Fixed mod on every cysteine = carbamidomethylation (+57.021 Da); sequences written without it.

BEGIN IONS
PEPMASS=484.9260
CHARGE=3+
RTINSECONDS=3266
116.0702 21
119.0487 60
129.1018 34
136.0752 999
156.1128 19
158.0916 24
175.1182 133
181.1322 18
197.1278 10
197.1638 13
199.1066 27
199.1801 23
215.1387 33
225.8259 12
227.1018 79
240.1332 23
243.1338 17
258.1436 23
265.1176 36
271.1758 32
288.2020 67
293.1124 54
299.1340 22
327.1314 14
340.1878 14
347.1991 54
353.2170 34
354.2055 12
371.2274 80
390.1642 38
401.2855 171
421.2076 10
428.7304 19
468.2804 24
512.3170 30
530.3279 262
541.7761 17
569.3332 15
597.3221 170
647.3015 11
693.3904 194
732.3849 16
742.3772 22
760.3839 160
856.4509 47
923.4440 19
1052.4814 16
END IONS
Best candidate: KELPEYYELIR
Posterior probability: 0.99
Mods: none
Formula: C68H105N15O20
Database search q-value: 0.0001
Measured neutral mass: 1451.756 Da
Stretches of unproven order: K1-E2
Assignments:
136.0752 → immonium Y
158.0916 → y1-NH3
175.1182 → y1
199.1066 → internal PE-CO
215.1387 → internal EL-CO
227.1018 → internal PE
240.1332 → b2-H2O
243.1338 → internal EL
258.1436 → b2
265.1176 → internal EY-CO
271.1758 → y2-NH3
288.2020 → y2
293.1124 → internal EY
327.1314 → internal YY
340.1878 → internal ELP
347.1991 → y5++
353.2170 → b3-H2O
371.2274 → b3
390.1642 → internal PEY
401.2855 → y3
428.7304 → y6++
468.2804 → b4
512.3170 → y4-H2O
530.3279 → y4
541.7761 → y8++
597.3221 → b5
693.3904 → y5
732.3849 → a6
742.3772 → b6-H2O
760.3839 → b6
856.4509 → y6
923.4440 → b7
1052.4814 → b8

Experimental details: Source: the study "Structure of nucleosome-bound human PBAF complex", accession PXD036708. The biological material was derived from Homo sapiens. Experimental condition: strain: Expi293F; material: purified recombinant PBAF complex bound to acetylated nucleosome; treatment: DSS cross-linking with ADP-BeF3. The protease here was trypsin. The peptide ions were fragmented by HCD; the mass spectrometer was Q Exactive.